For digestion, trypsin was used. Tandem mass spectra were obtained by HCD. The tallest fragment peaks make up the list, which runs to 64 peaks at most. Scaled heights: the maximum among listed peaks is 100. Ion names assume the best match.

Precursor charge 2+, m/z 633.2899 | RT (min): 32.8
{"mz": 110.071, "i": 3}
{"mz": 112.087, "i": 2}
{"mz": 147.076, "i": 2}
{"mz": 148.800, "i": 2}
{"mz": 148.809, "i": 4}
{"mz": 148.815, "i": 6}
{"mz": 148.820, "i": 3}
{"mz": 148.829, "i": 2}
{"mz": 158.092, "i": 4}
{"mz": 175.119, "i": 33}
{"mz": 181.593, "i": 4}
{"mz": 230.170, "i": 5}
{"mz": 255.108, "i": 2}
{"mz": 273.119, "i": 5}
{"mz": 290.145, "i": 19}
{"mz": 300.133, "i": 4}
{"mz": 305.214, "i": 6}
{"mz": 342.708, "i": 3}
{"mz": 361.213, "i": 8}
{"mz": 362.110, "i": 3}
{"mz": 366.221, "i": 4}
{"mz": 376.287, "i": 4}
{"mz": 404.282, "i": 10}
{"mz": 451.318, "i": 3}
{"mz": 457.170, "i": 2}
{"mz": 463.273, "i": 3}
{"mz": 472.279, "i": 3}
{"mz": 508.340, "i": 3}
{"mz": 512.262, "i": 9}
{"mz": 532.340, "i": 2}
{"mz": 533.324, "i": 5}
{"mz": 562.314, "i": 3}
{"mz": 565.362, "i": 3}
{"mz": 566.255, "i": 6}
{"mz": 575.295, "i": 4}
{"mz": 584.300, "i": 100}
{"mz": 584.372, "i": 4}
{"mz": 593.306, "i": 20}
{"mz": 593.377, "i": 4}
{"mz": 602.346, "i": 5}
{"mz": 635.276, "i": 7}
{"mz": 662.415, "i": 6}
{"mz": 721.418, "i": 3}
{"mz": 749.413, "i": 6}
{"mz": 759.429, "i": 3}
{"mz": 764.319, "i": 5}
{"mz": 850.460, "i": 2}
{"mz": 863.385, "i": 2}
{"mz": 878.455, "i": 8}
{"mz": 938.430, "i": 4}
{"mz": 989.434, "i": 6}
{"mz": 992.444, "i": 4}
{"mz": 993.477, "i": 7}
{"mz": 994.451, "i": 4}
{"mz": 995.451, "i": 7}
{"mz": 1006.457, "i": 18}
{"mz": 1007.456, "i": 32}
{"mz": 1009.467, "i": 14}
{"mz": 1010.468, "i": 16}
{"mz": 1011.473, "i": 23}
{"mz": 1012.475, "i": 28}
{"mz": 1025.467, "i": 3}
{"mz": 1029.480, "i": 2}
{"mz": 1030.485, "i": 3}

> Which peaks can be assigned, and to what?
  175.119 y1 +R
  290.145 y2 +D
  566.255 y4 +FE
  404.282 b1 +[TMTpro]-V
  533.324 b2 +E
  158.092 y1-17
  273.119 y2-17
  635.276 y5-98
  764.319 y6-98
  602.346 b3-98
  749.413 b4-98
  878.455 b5-98
  993.477 b6-98
  376.287 a1
  584.300 precursor-98^2+
  112.087 imm(R-17)
  305.214 intact tag

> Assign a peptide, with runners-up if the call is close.
[TMTpro]-VES[Phospho]FEDR (almost certain, 99%)

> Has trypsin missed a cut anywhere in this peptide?
No missed sites.

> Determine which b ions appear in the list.
b1 and b2.

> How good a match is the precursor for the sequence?
Taking 633.2903 as the calculated m/z, the error equals -0.7 ppm.

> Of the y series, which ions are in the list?
y1, y2 and y4.